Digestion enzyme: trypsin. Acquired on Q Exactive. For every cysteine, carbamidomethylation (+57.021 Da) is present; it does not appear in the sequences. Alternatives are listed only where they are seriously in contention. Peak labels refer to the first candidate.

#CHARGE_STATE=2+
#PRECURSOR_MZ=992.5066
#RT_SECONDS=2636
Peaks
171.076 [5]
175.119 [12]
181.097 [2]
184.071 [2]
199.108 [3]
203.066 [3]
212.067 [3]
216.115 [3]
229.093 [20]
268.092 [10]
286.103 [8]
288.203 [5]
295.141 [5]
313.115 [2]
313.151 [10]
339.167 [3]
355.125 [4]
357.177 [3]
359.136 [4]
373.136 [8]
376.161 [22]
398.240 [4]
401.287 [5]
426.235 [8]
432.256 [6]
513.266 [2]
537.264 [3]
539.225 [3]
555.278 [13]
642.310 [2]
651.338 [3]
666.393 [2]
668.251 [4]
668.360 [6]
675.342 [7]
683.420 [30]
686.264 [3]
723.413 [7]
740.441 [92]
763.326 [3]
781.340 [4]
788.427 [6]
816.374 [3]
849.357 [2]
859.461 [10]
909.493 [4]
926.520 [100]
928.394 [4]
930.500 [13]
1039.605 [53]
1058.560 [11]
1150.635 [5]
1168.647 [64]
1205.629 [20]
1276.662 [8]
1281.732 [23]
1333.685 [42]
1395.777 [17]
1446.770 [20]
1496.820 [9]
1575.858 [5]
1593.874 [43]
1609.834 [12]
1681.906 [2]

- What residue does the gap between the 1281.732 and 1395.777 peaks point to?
  The residue mass of asparagine (N) is 114.043, which matches the gap of 114.045.

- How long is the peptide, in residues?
  Number of residues: 18.

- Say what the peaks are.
  y8 at 926.520; y7 at 740.441; y10 at 1168.647; y9 at 1039.605; y14 at 1593.874; y6 at 683.420; y11 at 1281.732; y12 at 1395.777; internal PTNLE at 555.278; y1 at 175.119; internal PTN at 313.151; y13 at 1496.820; internal PTNL at 426.235; b3-H2O at 286.103; b4-H2O at 373.136; y7-NH3 at 723.413; internal PTNLEI at 668.360; y14-H2O at 1575.858; y3 at 401.287; internal PTN-H2O at 295.141; y10-H2O at 1150.635; y2 at 288.203; b9-NH3 at 928.394; y8-NH3 at 909.493; b8 at 816.374; b2 at 203.066; b7-NH3 at 686.264; internal NLE-H2O at 339.167; internal PT at 199.108; internal NLE at 357.177; y6-NH3 at 666.393; internal PT-H2O at 181.097

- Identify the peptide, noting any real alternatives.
  1. DSTSPTNLEIWGPGQLLR, probability 99%

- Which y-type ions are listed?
  y1, y2, y3, y6, y7, y8, y9, y10, y11, y12, y13 and y14.